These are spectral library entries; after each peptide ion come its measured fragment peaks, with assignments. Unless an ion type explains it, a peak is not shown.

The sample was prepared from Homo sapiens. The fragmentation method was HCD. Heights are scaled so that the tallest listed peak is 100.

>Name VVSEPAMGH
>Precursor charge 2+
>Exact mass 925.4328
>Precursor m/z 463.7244
Peak m/z	I(rel)	annotation
110.072	9	immonium H
156.077	29	y1
169.097	8	int(PA)
171.149	100	a2
189.088	2	int(SE-CO)
195.088	6	y2-H2O
199.071	2	int(SE-H2O)
199.108	2	int(EP-CO)
199.144	28	b2
213.099	32	y2
217.082	5	int(SE)
227.103	2	int(EP)
256.618	9	y5++
268.165	3	b3-H2O
286.177	2	b3
298.140	2	int(EPA)
300.139	3	int(PAM)
344.139	17	y3
357.159	7	int(PAMG)
415.177	7	y4
512.230	67	y5
623.263	5	y6-H2O
728.303	18	y7
Estimated probability: 99%

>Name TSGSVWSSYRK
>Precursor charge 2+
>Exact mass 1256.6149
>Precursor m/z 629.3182
Peak m/z	I(rel)	annotation
129.103	5	y1-H2O
147.113	2	y1
159.092	11	immonium W
161.092	17	a2
171.077	2	b2-H2O
189.088	15	b2
228.098	10	b3-H2O
244.131	3	int(GSV)
246.107	2	b3
303.212	2	y2
315.129	21	b4-H2O
333.141	10	b4
404.215	3	a5
413.715	4	y6++
414.201	14	b5-H2O
432.210	2	b5
466.277	4	y3
535.280	19	y9++
553.307	12	y4
578.792	6	y10++
620.315	11	prec-H2O++
640.343	54	y5
808.408	4	y6-H2O
809.406	4	y6-NH3
826.422	100	y6
925.487	18	y7
1012.516	6	y8
1069.547	24	y9
1156.592	4	y10
Estimated probability: 99%

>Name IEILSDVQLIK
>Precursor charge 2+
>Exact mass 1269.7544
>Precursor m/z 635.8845
Peak m/z	I(rel)	annotation
129.102	5	y1-H2O
130.086	4	y1-NH3
147.113	17	y1
199.181	14	int(IL-CO)
200.139	10	int(VQ-CO)
201.123	4	int(LS)
215.140	52	a2
227.176	11	int(IL)
228.134	12	int(VQ)
243.134	100	b2
260.197	7	y2
356.219	32	b3
373.282	4	y3
501.341	4	y4
600.410	12	y5
715.437	7	y6
802.465	57	y7
915.552	46	y8
1028.635	54	y9
Estimated probability: 99%

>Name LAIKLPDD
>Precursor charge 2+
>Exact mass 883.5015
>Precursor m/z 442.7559
Peak m/z	I(rel)	annotation
134.045	10	y1
157.133	57	a2
185.128	53	b2
213.086	4	int(PD)
242.185	10	int(IK)
249.071	3	y2
298.212	2	b3
313.222	4	int(AIK)
346.123	40	y3
350.696	10	y6++
355.270	10	int(IKL)
376.237	1	b7++
386.215	2	y7++
408.296	4	b4-H2O
426.306	24	b4
433.750	1	prec-H2O++
459.207	16	y4
521.380	1	b5-H2O
539.392	8	b5
587.302	28	y5
636.445	1	b6
682.374	4	y6-H2O
700.385	100	y6
751.472	5	b7
771.422	48	y7
Estimated probability: 99%

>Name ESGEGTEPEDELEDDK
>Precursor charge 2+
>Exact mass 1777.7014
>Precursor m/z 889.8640
Peak m/z	I(rel)	annotation
129.103	2	y1-H2O
147.113	3	y1
187.072	19	int(GE)
217.082	3	b2
244.091	4	int(GEG)
262.139	6	y2
274.103	4	b3
377.166	5	y3
385.135	4	b4-H2O
471.173	5	int(EPED)
506.205	4	y4
543.209	15	b6-H2O
545.232	4	y9++
619.296	7	y5
672.248	12	b7-H2O
690.256	5	b7
748.336	4	y6
863.364	4	y7
992.397	5	y8
1089.461	100	y9
1200.489	12	y10-H2O
1218.507	16	y10
1319.552	7	y11
1376.573	20	y12
Estimated probability: 99%